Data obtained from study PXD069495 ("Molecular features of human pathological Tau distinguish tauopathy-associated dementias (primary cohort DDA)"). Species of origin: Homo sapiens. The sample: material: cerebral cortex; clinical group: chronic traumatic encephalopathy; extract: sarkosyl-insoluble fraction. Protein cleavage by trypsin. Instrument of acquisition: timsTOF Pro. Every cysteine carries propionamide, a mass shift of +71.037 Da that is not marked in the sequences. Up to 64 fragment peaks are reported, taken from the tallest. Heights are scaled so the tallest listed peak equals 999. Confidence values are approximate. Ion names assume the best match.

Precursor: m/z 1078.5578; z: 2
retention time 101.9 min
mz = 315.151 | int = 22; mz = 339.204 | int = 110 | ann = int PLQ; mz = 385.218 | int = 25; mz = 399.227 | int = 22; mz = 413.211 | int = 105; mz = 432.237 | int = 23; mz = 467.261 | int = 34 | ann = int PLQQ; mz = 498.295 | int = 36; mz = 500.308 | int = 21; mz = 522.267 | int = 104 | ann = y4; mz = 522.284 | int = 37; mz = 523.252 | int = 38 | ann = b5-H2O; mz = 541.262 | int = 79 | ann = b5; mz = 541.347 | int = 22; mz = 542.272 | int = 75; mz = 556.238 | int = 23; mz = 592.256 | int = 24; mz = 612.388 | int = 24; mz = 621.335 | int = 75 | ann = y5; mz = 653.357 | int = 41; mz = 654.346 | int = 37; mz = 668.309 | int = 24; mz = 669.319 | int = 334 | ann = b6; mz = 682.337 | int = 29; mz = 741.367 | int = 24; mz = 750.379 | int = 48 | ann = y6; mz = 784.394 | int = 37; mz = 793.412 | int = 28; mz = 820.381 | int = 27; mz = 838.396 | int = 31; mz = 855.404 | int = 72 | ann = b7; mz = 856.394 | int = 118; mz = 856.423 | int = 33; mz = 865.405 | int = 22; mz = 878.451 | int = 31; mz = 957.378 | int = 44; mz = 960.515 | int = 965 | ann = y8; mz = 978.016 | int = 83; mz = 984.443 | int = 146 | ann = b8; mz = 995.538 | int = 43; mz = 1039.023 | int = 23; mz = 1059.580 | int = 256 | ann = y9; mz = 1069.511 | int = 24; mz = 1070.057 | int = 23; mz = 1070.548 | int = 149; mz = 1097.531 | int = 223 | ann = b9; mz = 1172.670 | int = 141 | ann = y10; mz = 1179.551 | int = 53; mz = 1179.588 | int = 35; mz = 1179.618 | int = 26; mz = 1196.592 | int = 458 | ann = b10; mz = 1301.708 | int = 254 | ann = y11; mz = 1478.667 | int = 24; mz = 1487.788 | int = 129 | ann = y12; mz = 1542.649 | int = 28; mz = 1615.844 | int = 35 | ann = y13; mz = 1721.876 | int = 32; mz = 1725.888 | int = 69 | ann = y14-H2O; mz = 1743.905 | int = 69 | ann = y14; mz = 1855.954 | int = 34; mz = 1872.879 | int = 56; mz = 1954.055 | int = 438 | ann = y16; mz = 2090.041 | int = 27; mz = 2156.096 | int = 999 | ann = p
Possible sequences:
1. SDPLQQWELVPIEVFEAR 99%
Modifications: none | Calculated monoisotopic mass: 2155.0950 Da | Backbone bonds with an ion: 11 of 17 | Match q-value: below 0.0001 | Protein match: Myotubularin-related protein 5 (SBF1, O95248) | Residues: 1341-1358 | Precursor neutral mass: 2155.101 Da